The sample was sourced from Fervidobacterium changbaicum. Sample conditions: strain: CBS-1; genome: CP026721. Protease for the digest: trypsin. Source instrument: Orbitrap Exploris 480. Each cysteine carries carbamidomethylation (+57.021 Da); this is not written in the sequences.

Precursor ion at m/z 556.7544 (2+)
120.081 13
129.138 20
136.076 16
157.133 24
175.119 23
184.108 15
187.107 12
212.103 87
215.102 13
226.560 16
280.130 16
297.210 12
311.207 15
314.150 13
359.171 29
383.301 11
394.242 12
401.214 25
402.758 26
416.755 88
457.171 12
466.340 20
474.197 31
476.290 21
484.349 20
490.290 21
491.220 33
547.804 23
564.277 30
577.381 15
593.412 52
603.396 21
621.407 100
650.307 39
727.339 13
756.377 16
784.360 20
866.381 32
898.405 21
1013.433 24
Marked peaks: 175.119 = y1, 401.214 = y3, 564.277 = y4, 727.339 = y5, 784.360 = y6, 898.405 = y7, 1013.433 = y8, 215.102 = b2, 187.107 = a2, 136.076 = imm Y
First choice: VDNGYYPER (0.99)
Monoisotopic mass: 1111.4934 Da | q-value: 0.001 | Protein: LuxR family transcriptional regulator (CBS1_07530, A0ABX5QSV3) | Protein positions: 405-413 | Order taken from the database: P7-E8